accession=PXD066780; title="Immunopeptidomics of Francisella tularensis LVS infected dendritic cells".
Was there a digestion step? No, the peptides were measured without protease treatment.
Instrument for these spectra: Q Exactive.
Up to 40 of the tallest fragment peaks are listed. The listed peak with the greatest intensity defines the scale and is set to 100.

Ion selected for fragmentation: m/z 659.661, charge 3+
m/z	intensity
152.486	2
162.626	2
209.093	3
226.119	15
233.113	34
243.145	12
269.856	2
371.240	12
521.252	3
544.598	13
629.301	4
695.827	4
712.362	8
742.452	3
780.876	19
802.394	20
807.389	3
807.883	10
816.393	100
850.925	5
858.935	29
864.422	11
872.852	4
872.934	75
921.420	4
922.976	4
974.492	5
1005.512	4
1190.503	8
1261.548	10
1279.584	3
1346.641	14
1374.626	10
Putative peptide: KNKPEDYQGGRTGEAIVD
Estimated confidence: 90%
Theoretical neutral mass: 1975.9599 Da
Matched intensity: 67%
Backbone bonds with an ion: 7 of 17
Protein: Protein disulfide-isomerase A6 (Pdia6, Q922R8)
Residues: 108-125
Protein's organism: Mus musculus
Precursor neutral mass: 1975.961 Da
Assigned peaks:
- 816.393: b15(2+)
- 872.934: b16(2+)
- 233.113: y2
- 780.876: b14(2+)
- 226.119: b2-NH3
- 243.145: b2
- 371.240: b3
- 864.422: b16-NH3(2+)
- 807.883: b15-NH3(2+)
- 712.362: b6
- 974.492: y10
- 807.389: b15-H2O(2+)